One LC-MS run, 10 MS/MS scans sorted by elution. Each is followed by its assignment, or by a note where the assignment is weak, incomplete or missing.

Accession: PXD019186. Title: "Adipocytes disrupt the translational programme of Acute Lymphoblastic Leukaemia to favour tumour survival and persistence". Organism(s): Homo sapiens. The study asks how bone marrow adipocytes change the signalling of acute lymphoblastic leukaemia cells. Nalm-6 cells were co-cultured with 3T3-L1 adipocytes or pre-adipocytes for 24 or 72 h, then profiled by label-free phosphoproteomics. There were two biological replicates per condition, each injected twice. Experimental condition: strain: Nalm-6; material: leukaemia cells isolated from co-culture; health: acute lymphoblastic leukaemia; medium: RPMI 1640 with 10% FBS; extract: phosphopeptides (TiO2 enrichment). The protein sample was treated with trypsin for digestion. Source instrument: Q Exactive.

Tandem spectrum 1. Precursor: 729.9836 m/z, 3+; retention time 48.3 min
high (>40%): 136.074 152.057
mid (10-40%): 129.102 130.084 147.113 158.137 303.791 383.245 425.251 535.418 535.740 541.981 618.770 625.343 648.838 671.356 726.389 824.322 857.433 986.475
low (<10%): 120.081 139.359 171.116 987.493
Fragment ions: y1 at 147.113, y3 at 383.245, y5 at 625.343, y6 at 726.389, y7 at 857.433, y8 at 986.475, b7 at 824.322, y1-H2O at 129.102, y1-NH3 at 130.084, b4-H3PO4 at 425.251, imm(Y) at 136.074
Call: KS(+79.97)QVN(+0.98)GEAGSYEMTNQHVK (prob. 90%)
PTMs: phosphorylation on S2 and deamidation on N5
Mass error: -0.6 ppm

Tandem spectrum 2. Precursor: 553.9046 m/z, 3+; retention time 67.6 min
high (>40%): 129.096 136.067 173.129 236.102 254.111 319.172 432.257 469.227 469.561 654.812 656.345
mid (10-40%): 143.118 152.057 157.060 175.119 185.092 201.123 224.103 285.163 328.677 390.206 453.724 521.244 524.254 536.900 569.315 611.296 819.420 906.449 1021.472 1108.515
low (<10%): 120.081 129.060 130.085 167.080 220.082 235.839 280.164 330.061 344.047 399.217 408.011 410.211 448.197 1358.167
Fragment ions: y1 at 175.119, y3 at 319.172, y4 at 432.257, y5 at 569.315, y5++ at 285.163, y6 at 656.345, y6++ at 328.677, y7 at 819.420, y7++ at 410.211, y8 at 906.449, y8++ at 453.724, y9 at 1021.472, y10 at 1108.515, y11++ at 611.296, y12++ at 654.812, y13+++ at 469.227, b2-H3PO4 at 157.060, b3-H3PO4 at 254.111, prec-H3PO4+++ at 521.244, internal PS-H2O at 167.080, internal SL-CO at 173.129, internal PS at 185.092, internal SL at 201.123, y13+++ M+1 at 469.561
Call: SS(+79.97)PSLSDSYSHLSGR (prob. 75%); else S(+79.97)SPSLSDSYSHLSGR (prob. 20%)
The fragments leave the site open.

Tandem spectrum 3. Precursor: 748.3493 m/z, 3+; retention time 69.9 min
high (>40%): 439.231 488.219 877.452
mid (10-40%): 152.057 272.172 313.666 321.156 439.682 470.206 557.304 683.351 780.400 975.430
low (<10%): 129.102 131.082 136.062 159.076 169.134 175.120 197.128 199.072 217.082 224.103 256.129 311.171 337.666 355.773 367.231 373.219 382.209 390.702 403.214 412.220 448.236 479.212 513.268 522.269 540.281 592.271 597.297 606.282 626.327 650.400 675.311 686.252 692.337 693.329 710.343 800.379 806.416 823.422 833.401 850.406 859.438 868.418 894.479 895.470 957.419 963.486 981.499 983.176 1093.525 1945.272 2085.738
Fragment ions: y1 at 175.120, y2 at 272.172, y3 at 373.219, y5 at 557.304, y9 at 975.430, y9++ at 488.219, b2 at 159.076, b3 at 256.129, b6 at 540.281, b7 at 597.297, b10 at 868.418, b11 at 981.499, y6-H3PO4 at 626.327, y6-H3PO4++ at 313.666, y7-H3PO4 at 683.351, y8-H3PO4 at 780.400, y8-H3PO4++ at 390.702, y9-H3PO4 at 877.452, y9-H2O at 957.419, y9-H3PO4++ at 439.231, y9-H2O++ at 479.212, y11-H3PO4 at 1093.525, b6-H2O at 522.269, b10-H2O at 850.406, b11-H2O at 963.486, a2 at 131.082, internal PV-CO at 169.134, internal PV at 197.128, internal SE-H2O at 199.072, internal SE at 217.082, internal PVN at 311.171, internal APVN at 382.209
Call: SAPVNAGPSSLASEPPGS(+79.97)PSTPR (prob. 99%)
PTMs: phosphorylation on S18
Mass error: -0.3 ppm
Peptide ends: one end was not made by the enzyme

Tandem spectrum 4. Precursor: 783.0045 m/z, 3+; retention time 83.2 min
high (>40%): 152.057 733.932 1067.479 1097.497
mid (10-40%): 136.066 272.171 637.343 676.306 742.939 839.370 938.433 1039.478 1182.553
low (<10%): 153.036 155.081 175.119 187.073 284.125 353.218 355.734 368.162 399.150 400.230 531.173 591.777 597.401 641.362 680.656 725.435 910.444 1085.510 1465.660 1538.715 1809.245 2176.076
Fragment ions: y1 at 175.119, y3 at 400.230, y6++ at 368.162, b5 at 676.306, b6 at 839.370, b7 at 938.433, b8 at 1067.479, y6-H3PO4 at 637.343, y10-H3PO4 at 1085.510, y11-H3PO4 at 1182.553, y11-H3PO4++ at 591.777, a7 at 910.444, a8 at 1039.478, internal EPG at 284.125, internal PGED at 399.150
Call: RDFQEYVEPGEDFPAS(+79.97)PQR (prob. 90%)
PTMs: phosphorylation on S16
Mass error: -1.6 ppm
Peptide ends: one end was not made by the enzyme

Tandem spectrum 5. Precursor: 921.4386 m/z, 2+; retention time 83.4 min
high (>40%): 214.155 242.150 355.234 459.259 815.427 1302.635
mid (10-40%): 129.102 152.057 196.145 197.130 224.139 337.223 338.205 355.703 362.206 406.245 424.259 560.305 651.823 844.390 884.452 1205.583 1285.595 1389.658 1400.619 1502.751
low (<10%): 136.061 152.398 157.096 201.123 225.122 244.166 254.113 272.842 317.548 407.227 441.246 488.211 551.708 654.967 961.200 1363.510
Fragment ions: y3 at 362.206, y4 at 459.259, y5 at 560.305, y8 at 815.427, y13 at 1400.619, b2 at 242.150, b3 at 355.234, y1-H2O at 129.102, y4-H2O at 441.246, y9-H3PO4 at 884.452, y12-H3PO4 at 1205.583, y13-H3PO4 at 1302.635, y13-H3PO4++ at 651.823, y14-H3PO4 at 1389.658, y15-H3PO4 at 1502.751, b2-H2O at 224.139, b2-NH3 at 225.122, b3-H2O at 337.223, b3-NH3 at 338.205, b4-H2O at 424.259, a2 at 214.155, internal LS at 201.123
Call: QLLSPSSFS(+79.97)PSATPSQK (prob. 90%); else QLLSPSS(+79.97)FSPSATPSQK (prob. 5%)
The fragments leave the site open.
PTMs: phosphorylation on S9
Mass error: +1.0 ppm
Peptide ends: one end was not made by the enzyme

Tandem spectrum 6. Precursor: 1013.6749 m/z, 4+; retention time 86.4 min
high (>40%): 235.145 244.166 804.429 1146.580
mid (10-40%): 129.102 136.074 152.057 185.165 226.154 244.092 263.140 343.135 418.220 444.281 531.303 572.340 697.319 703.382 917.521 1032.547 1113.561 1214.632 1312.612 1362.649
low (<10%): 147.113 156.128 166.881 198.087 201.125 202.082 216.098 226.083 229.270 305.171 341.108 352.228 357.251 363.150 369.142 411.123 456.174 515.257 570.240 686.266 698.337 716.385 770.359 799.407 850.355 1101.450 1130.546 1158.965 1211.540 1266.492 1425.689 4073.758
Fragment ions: y1 at 147.113, y2 at 244.166, y3 at 357.251, y4 at 444.281, y5 at 572.340, y6 at 703.382, y7 at 804.429, y8 at 917.521, y9 at 1032.547, y10 at 1146.580, y12 at 1362.649, b2 at 263.140, b11++ at 686.266, y1-H2O at 129.102, y2-H2O at 226.154, a2 at 235.145, internal QS-H2O at 198.087, internal TV at 201.125, internal SN at 202.082, internal QS at 216.098, internal NE-H2O at 226.083, internal NE at 244.092, internal PLDDE at 570.240, imm(Y) at 136.074
Call: YVES(+79.97)DDEKPLDDETVNEDASNENSENDITMQSLPK as its M+1 isotope (prob. 35%); else YVESDDEKPLDDETVNEDAS(+79.97)NENSENDITMQSLPK as its M+1 isotope (prob. 35%); else YVESDDEKPLDDETVN(+0.98)EDAS(+79.97)NENSENDITMQSLPK (prob. 5%); else YVESDDEKPLDDET(+79.97)VNEDASNENSENDITMQSLPK as its M+1 isotope (prob. 5%)

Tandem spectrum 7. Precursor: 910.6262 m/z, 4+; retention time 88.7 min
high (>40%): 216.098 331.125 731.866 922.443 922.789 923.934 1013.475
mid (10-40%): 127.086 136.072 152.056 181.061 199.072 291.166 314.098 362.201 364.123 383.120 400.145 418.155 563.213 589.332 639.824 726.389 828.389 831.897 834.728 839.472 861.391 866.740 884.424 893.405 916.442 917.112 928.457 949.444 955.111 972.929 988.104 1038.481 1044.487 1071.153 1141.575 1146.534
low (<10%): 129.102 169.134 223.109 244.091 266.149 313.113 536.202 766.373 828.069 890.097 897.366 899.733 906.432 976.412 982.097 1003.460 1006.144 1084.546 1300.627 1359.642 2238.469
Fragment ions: y3 at 291.166, y4 at 362.201, y6 at 589.332, y7 at 726.389, y8 at 839.472, y10 at 1084.546, y11 at 1141.575, y12++ at 639.824, y14++ at 731.866, y18++ at 972.929, b2 at 216.098, b3 at 331.125, b4 at 418.155, y1-H2O at 129.102, y15-H3PO4++ at 766.373, y16-H3PO4++ at 831.897, y18-H3PO4++ at 923.934, b2-NH3 at 199.072, b3-H2O at 313.113, b3-NH3 at 314.098, b4-H2O at 400.145, b5-H2O at 563.213, internal QD at 244.091, internal PVS(+79.97) at 364.123
Call: SQDSYPVS(+79.97)PRPFSS(+79.97)PSMS(+79.97)PSHGMNIHNLASGK (prob. 70%); else SQDSYPVS(+79.97)PRPFS(+79.97)SPSMS(+79.97)PSHGMNIHNLASGK (prob. 10%); else SQDSYPVSPRPFS(+79.97)S(+79.97)PSMS(+79.97)PSHGMNIHNLASGK (prob. 5%)
The fragments leave the site open.

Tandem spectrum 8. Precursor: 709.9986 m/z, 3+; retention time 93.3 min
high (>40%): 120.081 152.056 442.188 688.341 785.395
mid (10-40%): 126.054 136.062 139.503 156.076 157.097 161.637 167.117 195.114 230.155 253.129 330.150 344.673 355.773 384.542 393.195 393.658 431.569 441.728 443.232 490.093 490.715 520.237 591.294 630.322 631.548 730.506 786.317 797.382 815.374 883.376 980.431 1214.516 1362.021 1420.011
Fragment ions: y1 at 156.076, y2 at 253.129, y7 at 786.317, y7++ at 393.658, y8 at 883.376, y8++ at 442.188, y9 at 980.431, y9++ at 490.715, b4 at 443.232, y6-H3PO4 at 591.294, y7-H3PO4 at 688.341, y7-H3PO4++ at 344.673, y8-H3PO4 at 785.395, y9-H3PO4++ at 441.728, b8-H2O at 797.382, internal PP-CO at 167.117, internal PP at 195.114, internal PMT at 330.150, internal PTSSF at 520.237, imm(F) at 120.081
Call: IPMTPTSSFVSPPPPTAS(+79.97)PH (prob. 80%); else IPMTPTSSFVSPPPPT(+79.97)ASPH (prob. 10%)
The fragments leave the site open.

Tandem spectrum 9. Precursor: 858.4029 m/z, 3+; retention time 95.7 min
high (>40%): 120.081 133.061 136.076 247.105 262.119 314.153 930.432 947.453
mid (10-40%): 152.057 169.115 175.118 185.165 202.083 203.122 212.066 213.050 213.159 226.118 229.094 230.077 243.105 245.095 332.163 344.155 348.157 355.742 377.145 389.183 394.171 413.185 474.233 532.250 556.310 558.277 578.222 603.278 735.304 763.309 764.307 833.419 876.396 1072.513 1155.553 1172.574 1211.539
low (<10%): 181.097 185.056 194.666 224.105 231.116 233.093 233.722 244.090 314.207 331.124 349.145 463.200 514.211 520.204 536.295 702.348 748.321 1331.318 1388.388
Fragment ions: y1 at 133.061, y2 at 247.105, y3 at 394.171, b2 at 213.159, b3 at 314.207, b5 at 556.310, b7 at 833.419, b8 at 947.453, b11 at 1172.574, y2-H2O at 229.094, y2-NH3 at 230.077, y3-NH3 at 377.145, y5-NH3 at 578.222, b6-NH3 at 702.348, b8-NH3 at 930.432, b11-NH3 at 1155.553, a2 at 185.165, internal SN at 202.083, internal PAG at 226.118, internal NF at 262.119, internal SEN at 331.124, internal TNQ at 344.155, imm(F) at 120.081, imm(Y) at 136.076
Call: VITNQYNNPAGLYSSENISNFNN (prob. 90%)
PTMs: none
Mass error: +1.5 ppm
Peptide ends: one end was not made by the enzyme

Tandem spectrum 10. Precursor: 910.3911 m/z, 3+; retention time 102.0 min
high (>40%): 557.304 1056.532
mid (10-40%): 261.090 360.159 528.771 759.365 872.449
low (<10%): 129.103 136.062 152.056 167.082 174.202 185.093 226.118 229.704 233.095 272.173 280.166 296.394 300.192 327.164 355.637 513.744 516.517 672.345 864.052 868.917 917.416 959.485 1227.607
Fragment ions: y2 at 272.173, y5 at 557.304, y7 at 759.365, y8 at 872.449, y9 at 959.485, y10 at 1056.532, y10++ at 528.771, y12 at 1227.607, b2 at 261.090, b3 at 360.159, y18-NH3++ at 868.917, a2 at 233.095, internal PS-H2O at 167.082, internal PS at 185.093
Call: MEVLS(+79.97)PAS(+79.97)PGGLSDGNPSLSDPSTPR as its M+1 isotope (prob. 40%); else MEVLS(+79.97)PASPGGLS(+79.97)DGNPSLSDPSTPR as its M+1 isotope (prob. 30%); else MEVLSPAS(+79.97)PGGLS(+79.97)DGNPSLSDPSTPR as its M+1 isotope (prob. 15%)
The fragments leave the site open.